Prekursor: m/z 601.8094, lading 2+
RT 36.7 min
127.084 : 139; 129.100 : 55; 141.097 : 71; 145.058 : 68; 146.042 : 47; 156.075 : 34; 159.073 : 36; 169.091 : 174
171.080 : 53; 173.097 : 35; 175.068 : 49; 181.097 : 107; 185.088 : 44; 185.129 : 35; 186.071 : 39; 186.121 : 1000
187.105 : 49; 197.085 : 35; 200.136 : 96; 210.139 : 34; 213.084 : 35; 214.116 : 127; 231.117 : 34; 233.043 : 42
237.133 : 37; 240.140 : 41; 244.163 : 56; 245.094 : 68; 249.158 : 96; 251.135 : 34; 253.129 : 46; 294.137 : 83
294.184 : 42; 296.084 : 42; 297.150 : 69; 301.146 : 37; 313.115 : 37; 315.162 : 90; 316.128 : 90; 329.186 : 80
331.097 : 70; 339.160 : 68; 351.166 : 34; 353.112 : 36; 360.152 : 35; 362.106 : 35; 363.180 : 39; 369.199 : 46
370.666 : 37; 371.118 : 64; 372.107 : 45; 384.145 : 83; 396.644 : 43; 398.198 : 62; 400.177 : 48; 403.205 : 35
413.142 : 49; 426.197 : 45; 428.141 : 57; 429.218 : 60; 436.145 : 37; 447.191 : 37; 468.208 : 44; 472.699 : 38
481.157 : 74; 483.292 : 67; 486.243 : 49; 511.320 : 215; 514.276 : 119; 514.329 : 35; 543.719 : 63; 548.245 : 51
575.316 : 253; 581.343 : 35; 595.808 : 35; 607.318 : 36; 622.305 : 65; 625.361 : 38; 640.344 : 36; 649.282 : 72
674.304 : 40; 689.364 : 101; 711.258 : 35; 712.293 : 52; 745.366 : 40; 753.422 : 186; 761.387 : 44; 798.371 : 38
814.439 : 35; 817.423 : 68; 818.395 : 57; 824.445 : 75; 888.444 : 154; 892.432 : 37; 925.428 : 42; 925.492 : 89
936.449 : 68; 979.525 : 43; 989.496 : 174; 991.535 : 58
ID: NVTAGANPMSLK (confidence 90%)
PTMs: none | Chemical formula: C50H87N15O17S | Mass error: -6.9 ppm | Share of listed intensity explained: 32% | Neutral mass: 1201.604 Da
Ions assigned: 129.100 y1-H2O+ | 186.121 a2+ | 214.116 b2+ | 297.150 b3-H2O+ | 301.146 internal TAGA | 315.162 b3+ | 316.128 internal PMS | 426.197 b5-NH3+ | 486.243 y10-H2O++ | 575.316 y5+ | 689.364 y6+ | 817.423 y8+ | 888.444 y9+ | 989.496 y10+

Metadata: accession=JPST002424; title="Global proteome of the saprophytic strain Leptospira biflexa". The sample: organism: Leptospira biflexa; strain: serovar Patoc strain Patoc 1 (Paris); fraction: gel section 5. Proteolytic enzyme: trypsin. Recorded on Q Exactive.